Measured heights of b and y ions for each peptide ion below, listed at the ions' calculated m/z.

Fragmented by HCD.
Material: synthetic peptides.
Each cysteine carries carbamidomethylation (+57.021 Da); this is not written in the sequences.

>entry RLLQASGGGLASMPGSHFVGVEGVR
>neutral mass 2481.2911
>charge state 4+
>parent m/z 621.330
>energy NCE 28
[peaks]
175.119;13 <y_1>,
256.171;11 <b_4++>,
383.277;12 <b_3>,
392.227;33 <b_8++>,
414.219;25 <y_12+++>,
420.738;34 <b_9++>,
460.251;14 <y_4>,
477.280;31 <b_10++>,
500.272;11 <y_9++>,
511.335;23 <b_4>,
512.799;15 <b_11++>,
556.315;14 <b_12++>,
567.291;18 <y_17+++>,
572.299;25 <y_11++>,
582.372;35 <b_5>,
605.305;16 <y_19+++>,
616.341;47 <y_6>,
620.825;999 <y_12++>,
621.835;557 <b_13++>,
669.404;18 <b_6>,
686.346;58 <y_13++>,
718.037;53 <b_22+++>,
729.862;141 <y_14++>,
765.380;198 <y_15++>,
783.447;32 <b_8>,
821.922;22 <y_16++>,
840.469;156 <b_9>,
878.944;73 <y_18++>,
907.454;27 <y_19++>,
953.553;45 <b_10>

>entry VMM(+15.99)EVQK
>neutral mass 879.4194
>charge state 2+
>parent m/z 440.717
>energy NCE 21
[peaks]
147.113;110 <y_1>,
231.116;285 <b_2>,
275.171;52 <y_2>,
325.663;33 <y_5++>,
374.240;37 <y_3>,
378.152;52 <b_3>,
391.183;363 <y_6++>,
503.282;130 <y_4>,
507.194;45 <b_4>,
606.263;41 <b_5>,
650.318;999 <y_5>,
734.321;35 <b_6>,
781.358;482 <y_6>

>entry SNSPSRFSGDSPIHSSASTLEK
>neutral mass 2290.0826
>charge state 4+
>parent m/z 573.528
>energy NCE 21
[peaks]
147.113;8 <y_1>,
202.082;353 <b_2>,
289.114;148 <b_3>,
315.154;5 <b_6++>,
419.554;6 <y_12+++>,
432.204;19 <b_8++>,
480.243;23 <y_9++>,
505.914;18 <y_15+++>,
554.937;7 <y_16+++>,
577.319;7 <y_5>,
585.312;25 <y_11++>,
606.971;9 <y_17+++>,
628.828;102 <y_12++>,
635.982;49 <y_18+++>,
648.356;7 <y_6>,
668.332;774 <y_19+++>,
686.341;36 <y_13++>,
697.343;999 <y_20+++>,
714.852;140 <y_14++>,
735.357;43 <y_21+++>,
758.368;48 <y_15++>,
822.420;22 <y_8>,
831.902;16 <y_16++>

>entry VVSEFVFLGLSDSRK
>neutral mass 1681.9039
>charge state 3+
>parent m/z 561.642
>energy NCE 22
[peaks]
147.113;4 <y_1>,
199.144;205 <b_2>,
286.176;15 <b_3>,
381.709;3 <y_7++>,
390.246;7 <y_3>,
415.219;5 <b_4>,
438.251;4 <y_8++>,
505.273;8 <y_4>,
511.785;10 <y_9++>,
561.319;420 <y_10++>,
592.305;13 <y_5>,
634.854;53 <y_11++>,
661.356;6 <b_6>,
699.375;40 <y_12++>,
705.389;7 <y_6>,
742.891;999 <y_13++>,
762.410;18 <y_7>,
792.425;107 <y_14++>,
875.495;7 <y_8>,
1022.563;7 <y_9>

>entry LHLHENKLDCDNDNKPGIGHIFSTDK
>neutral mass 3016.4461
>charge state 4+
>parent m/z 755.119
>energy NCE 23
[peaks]
147.113;242 <y_1>,
251.150;999 <b_2>,
364.234;450 <b_3>,
436.741;154 <b_7++>,
450.219;105 <y_4>,
493.283;192 <b_8++>,
501.293;92 <b_4>,
550.796;217 <b_9++>,
586.309;544 <y_11++>,
597.288;250 <y_5>,
630.811;72 <b_10++>,
639.964;80 <y_17+++>,
688.325;190 <b_11++>,
707.378;444 <y_13++>,
710.372;123 <y_6>,
724.348;123 <b_19+++>,
770.034;151 <b_20+++>,
796.713;130 <y_21+++>,
802.860;285 <b_13++>,
807.729;151 <b_21+++>,
821.913;128 <y_15++>,
839.727;97 <y_22+++>,
859.881;130 <b_14++>,
879.426;76 <y_16++>,
885.414;774 <y_23+++>,
885.763;794 <b_23+++>,
904.452;148 <y_8>,
919.445;132 <b_24+++>,
923.108;869 <y_24+++>,
957.787;174 <b_25+++>,
959.442;275 <y_17++>,
1016.955;170 <y_18++>,
1171.611;412 <y_11>,
1284.624;80 <b_22++>

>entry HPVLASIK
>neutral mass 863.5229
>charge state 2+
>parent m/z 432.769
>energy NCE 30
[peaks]
147.113;776 <y_1>,
235.119;307 <b_2>,
260.197;89 <y_2>,
334.187;60 <b_3>,
347.229;72 <y_3>,
364.239;576 <y_7++>,
531.350;229 <y_5>,
605.341;257 <b_6>,
630.419;154 <y_6>,
727.471;999 <y_7>

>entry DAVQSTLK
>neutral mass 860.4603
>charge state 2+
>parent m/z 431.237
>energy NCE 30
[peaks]
147.113;381 <y_1>,
187.071;854 <b_2>,
260.197;140 <y_2>,
286.140;133 <b_3>,
288.671;25 <y_5++>,
338.205;185 <y_6++>,
361.245;111 <y_3>,
414.198;23 <b_4>,
448.277;489 <y_4>,
576.335;999 <y_5>,
675.404;864 <y_6>

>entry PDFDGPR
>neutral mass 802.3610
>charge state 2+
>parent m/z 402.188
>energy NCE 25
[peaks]
175.119;24 <y_1>,
213.087;390 <b_2>,
272.172;16 <y_2>,
296.148;4 <y_5++>,
329.193;573 <y_3>,
360.155;48 <b_3>,
444.220;166 <y_4>,
475.182;101 <b_4>,
532.204;8 <b_5>,
591.289;678 <y_5>,
706.315;999 <y_6>

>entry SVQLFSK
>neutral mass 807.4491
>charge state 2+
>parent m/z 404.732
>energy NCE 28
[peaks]
147.113;88 <y_1>,
187.108;406 <b_2>,
234.145;270 <y_2>,
311.682;37 <y_5++>,
315.166;89 <b_3>,
361.216;43 <y_6++>,
381.213;335 <y_3>,
428.250;12 <b_4>,
494.297;311 <y_4>,
622.356;999 <y_5>,
721.424;46 <y_6>

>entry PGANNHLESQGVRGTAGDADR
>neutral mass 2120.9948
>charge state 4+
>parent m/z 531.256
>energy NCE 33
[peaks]
155.081;111 <b_2>,
175.119;259 <y_1>,
226.119;68 <b_3>,
296.135;326 <b_6++>,
340.162;48 <b_4>,
352.677;90 <b_7++>,
361.183;223 <y_3>,
417.199;154 <b_8++>,
454.204;61 <b_5>,
511.253;83 <y_15+++>,
533.231;48 <y_5>,
537.768;133 <y_11++>,
556.940;91 <y_16+++>,
587.947;97 <b_18+++>,
591.263;286 <b_6>,
594.954;56 <y_17+++>,
601.797;83 <y_12++>,
632.968;66 <y_18+++>,
645.313;511 <y_13++>,
656.647;217 <y_19+++>,
675.655;999 <y_20+++>,
709.835;896 <y_14++>,
766.377;580 <y_15++>,
834.906;75 <y_16++>

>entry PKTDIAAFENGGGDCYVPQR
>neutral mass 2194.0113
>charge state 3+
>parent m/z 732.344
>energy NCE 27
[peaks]
175.119;39 <y_1>,
200.619;52 <y_3++>,
226.155;37 <b_2>,
250.153;6 <y_4++>,
303.178;17 <y_2>,
327.203;7 <b_3>,
400.230;999 <y_3>,
411.700;29 <y_6++>,
422.732;9 <b_8++>,
442.230;26 <b_4>,
469.213;6 <y_7++>,
487.253;22 <b_9++>,
499.299;155 <y_4>,
526.235;9 <y_9++>,
544.275;25 <b_10++>,
554.746;18 <y_10++>,
555.314;57 <b_5>,
572.785;15 <b_11++>,
601.296;10 <b_12++>,
611.767;21 <y_11++>,
626.351;73 <b_6>,
662.362;142 <y_5>,
676.288;12 <y_12++>,
687.320;70 <b_14++>,
697.388;130 <b_7>,
749.823;19 <y_13++>,
767.336;20 <b_15++>,
785.341;6 <y_14++>,
822.393;108 <y_6>,
844.456;84 <b_8>,
848.867;38 <b_16++>,
898.401;40 <b_17++>,
937.420;49 <y_7>,
973.499;74 <b_9>,
994.441;76 <y_8>,
1049.487;6 <y_19++>,
1051.463;66 <y_9>,
1087.542;28 <b_10>,
1108.484;90 <y_10>,
1144.563;20 <b_11>,
1201.585;16 <b_12>,
1222.527;61 <y_11>,
1258.606;6 <b_13>,
1351.570;16 <y_12>,
1373.633;10 <b_14>,
1498.638;5 <y_13>,
1533.664;6 <b_15>

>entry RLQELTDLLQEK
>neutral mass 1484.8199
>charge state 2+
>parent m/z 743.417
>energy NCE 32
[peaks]
147.113;240 <y_1>,
276.155;288 <y_2>,
398.251;43 <b_3>,
404.214;197 <y_3>,
428.730;39 <b_7++>,
485.272;79 <b_8++>,
517.298;110 <y_4>,
527.294;105 <b_4>,
541.814;37 <b_9++>,
630.382;208 <y_5>,
640.378;83 <b_5>,
741.425;50 <b_6>,
856.452;999 <b_7>,
969.536;671 <b_8>,
1082.620;716 <b_9>,
1210.679;315 <b_10>,
1339.722;184 <b_11>

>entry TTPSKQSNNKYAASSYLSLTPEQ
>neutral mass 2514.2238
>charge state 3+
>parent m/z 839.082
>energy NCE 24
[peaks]
147.076;376 <y_1>,
203.103;55 <b_2>,
276.119;86 <y_2>,
373.172;999 <y_3>,
474.219;135 <y_4>,
921.455;140 <b_17++>,
1021.513;109 <b_19++>,
1072.037;587 <b_20++>,
1185.085;111 <b_22++>

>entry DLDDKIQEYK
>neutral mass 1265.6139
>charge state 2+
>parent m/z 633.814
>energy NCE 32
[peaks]
147.113;585 <y_1>,
229.118;670 <b_2>,
310.176;999 <y_2>,
344.145;214 <b_3>,
404.732;121 <y_6++>,
439.219;230 <y_3>,
459.172;174 <b_4>,
462.245;382 <y_7++>,
479.230;29 <b_8++>,
519.759;549 <y_8++>,
567.277;481 <y_4>,
576.301;459 <y_9++>,
587.267;121 <b_5>,
680.361;643 <y_5>,
700.351;290 <b_6>,
808.456;328 <y_6>,
828.410;153 <b_7>,
923.483;446 <y_7>,
957.452;327 <b_8>,
1038.510;894 <y_8>,
1120.516;63 <b_9>